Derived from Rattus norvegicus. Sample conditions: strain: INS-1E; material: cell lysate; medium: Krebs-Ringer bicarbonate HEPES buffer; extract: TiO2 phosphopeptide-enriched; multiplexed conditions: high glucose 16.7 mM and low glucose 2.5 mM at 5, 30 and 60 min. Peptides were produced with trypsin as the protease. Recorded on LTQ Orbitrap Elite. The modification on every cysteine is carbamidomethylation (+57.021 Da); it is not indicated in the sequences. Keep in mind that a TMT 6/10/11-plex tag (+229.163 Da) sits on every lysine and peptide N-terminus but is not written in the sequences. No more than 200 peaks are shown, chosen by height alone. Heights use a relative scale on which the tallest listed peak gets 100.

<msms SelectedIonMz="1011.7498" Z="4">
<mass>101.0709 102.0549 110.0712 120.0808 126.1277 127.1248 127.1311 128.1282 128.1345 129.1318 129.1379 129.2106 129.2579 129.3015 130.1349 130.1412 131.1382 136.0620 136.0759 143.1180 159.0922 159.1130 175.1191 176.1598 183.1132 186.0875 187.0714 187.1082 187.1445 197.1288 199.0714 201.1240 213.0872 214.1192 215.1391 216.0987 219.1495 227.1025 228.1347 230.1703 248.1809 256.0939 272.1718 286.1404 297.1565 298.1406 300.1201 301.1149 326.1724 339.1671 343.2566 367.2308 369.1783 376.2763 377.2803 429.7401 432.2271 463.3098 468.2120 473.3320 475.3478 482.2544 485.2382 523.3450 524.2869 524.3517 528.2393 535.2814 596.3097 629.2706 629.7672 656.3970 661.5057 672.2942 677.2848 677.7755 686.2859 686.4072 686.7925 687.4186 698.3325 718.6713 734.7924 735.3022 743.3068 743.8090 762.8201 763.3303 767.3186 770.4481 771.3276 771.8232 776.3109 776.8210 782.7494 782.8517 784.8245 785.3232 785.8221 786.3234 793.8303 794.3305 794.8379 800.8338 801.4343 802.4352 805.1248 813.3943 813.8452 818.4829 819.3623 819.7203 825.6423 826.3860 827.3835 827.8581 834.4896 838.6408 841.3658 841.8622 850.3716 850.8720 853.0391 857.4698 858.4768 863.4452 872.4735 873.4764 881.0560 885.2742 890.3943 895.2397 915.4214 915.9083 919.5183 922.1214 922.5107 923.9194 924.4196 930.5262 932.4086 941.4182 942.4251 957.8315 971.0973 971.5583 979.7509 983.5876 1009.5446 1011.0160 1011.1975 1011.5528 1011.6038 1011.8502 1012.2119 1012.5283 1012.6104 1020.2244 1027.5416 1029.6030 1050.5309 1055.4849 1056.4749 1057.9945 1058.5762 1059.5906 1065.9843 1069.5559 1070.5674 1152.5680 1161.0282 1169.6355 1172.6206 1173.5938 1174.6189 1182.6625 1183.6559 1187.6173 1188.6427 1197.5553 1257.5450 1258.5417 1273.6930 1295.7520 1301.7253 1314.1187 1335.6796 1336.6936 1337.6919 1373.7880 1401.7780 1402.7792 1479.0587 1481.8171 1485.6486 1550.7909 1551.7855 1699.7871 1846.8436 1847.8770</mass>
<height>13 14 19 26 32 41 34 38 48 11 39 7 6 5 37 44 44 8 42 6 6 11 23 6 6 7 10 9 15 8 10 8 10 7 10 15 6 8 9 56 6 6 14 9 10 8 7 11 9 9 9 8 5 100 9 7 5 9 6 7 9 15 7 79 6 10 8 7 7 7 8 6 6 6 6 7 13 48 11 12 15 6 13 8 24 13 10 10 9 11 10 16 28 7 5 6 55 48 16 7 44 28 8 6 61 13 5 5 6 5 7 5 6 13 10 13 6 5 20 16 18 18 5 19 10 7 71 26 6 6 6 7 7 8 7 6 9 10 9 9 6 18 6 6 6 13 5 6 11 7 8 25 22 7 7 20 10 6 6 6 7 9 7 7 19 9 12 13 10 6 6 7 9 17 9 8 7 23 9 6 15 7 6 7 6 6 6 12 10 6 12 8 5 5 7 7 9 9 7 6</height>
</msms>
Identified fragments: 101.0709 -> imm Q, 102.0549 -> imm E, 110.0712 -> imm H, 120.0808 -> imm F, 126.1277 -> reporter, 127.1248 -> reporter, 127.1311 -> reporter, 128.1282 -> reporter, 128.1345 -> reporter, 129.1318 -> reporter, 129.1379 -> reporter, 130.1349 -> reporter, 130.1412 -> reporter, 131.1382 -> reporter, 136.0759 -> imm Y, 159.1130 -> internal SV-CO, 183.1132 -> internal VT-H2O, 186.0875 -> internal QG, 187.0714 -> internal GE, 187.1082 -> internal SV, 187.1445 -> internal TI-CO, 197.1288 -> internal TI-H2O, 201.1240 -> internal VT, 214.1192 -> internal NV, 215.1391 -> internal TI, 216.0987 -> internal NT, 228.1347 -> internal VQ, 230.1703 -> intact tag, 286.1404 -> internal VAD, 301.1149 -> internal GEN, 367.2308 -> b1, 376.2763 -> y1, 377.2803 -> y1 13C, 432.2271 -> internal FVQG, 482.2544 -> b2, 523.3450 -> y2, 524.3517 -> y2 13C, 528.2393 -> b7 2+, 629.2706 -> b9 2+, 629.7672 -> b9 2+ 13C, 677.2848 -> b10-H2O 2+, 677.7755 -> b10-NH3 2+, 686.2859 -> b10 2+, 686.4072 -> y3, 686.7925 -> b10 2+ 13C, 698.3325 -> b4, 734.7924 -> b11-NH3 2+, 743.3068 -> b11 2+, 743.8090 -> b11 2+ 13C, 784.8245 -> b12-H2O 2+, 785.3232 -> b12-H2O 2+ 13C, 785.8221 -> b12-H2O 2+ 13C2, 786.3234 -> b12-H2O 2+ 13C3, 793.8303 -> b12 2+, 794.3305 -> b12 2+ 13C, 794.8379 -> b12 2+ 13C2, 801.4343 -> y4, 802.4352 -> y4 13C, 826.3860 -> b5, 827.3835 -> b5 13C, 841.3658 -> b13-H2O 2+, 841.8622 -> b13-H2O 2+ 13C, 850.3716 -> b13 2+, 850.8720 -> b13 2+ 13C, 863.4452 -> y13-H2O 2+, 872.4735 -> y5, 873.4764 -> y5 13C, 941.4182 -> b6, 942.4251 -> b6 13C, 1058.5762 -> y7, 1065.9843 -> b17 2+, 1187.6173 -> y8
Peptide: HDSEQDNSDNNTIFVQGLGENVTIESVADYFK
ID confidence: 0.99
Alternatives: n/a
Formula: C169[13C]8H269N43[15N]2O63
Precursor error: +6.5 ppm
Matched intensity: 60%
Bonds covered: 19 of 31
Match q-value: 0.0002
Neutral mass: 4042.970 Da
Order not shown by the fragments: S3-E4, S8-D9, F14-G17, L18-I24, S26-V27